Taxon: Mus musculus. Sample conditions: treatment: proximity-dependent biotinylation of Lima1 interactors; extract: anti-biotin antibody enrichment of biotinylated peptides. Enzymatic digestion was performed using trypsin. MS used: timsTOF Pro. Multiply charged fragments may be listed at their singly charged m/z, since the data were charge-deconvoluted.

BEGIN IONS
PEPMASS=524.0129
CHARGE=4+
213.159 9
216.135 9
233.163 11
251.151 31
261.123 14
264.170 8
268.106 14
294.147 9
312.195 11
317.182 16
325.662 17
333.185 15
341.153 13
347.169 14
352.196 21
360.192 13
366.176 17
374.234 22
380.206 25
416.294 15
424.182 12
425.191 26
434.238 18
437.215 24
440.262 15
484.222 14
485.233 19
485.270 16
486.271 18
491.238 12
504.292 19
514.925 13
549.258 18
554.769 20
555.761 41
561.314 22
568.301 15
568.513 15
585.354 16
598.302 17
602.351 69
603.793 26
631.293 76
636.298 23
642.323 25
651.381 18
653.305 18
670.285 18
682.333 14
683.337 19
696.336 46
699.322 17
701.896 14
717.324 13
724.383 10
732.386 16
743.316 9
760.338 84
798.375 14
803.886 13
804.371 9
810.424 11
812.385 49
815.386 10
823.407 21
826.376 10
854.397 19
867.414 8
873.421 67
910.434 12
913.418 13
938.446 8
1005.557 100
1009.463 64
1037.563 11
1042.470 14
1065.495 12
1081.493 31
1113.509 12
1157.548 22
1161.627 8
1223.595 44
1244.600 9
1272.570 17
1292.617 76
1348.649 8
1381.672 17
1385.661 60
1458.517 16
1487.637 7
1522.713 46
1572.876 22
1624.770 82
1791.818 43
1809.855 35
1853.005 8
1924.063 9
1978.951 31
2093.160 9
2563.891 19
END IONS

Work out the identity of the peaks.
| m/z | ion |
|---|---|
| 347.169 | y3 +GDR |
| 484.222 | y4 +H |
| 631.293 | y5 +F |
| 760.338 | y6 +E |
| 873.421 | y7 +L |
| 437.215 | y7²⁺ |
| 1157.548 | y9 +FH |
| 1272.570 | y10 +D |
| 1385.661 | y11 +L |
| 1522.713 | y12 +H |
| 812.385 | y13²⁺ +T |
| 1809.855 | y14 +W |
| 743.316 | y6-NH3 |
| 1791.818 | y14-H2O |
| 352.196 | internal THL |
| 366.176 | internal HLD |
| 425.191 | internal WTH |

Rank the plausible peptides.
IGLWTHLDFHLEFHGDR
Certainty: 99%

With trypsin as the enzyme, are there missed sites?
Zero missed sites.

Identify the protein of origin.
Transmembrane 9 superfamily member 1 (Tm9sf1, Q9DBU0), residues 157 to 173.

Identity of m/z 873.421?
The peak at m/z 873.421 is y7: the last 7 residues (LEFHGDR), charge 1+.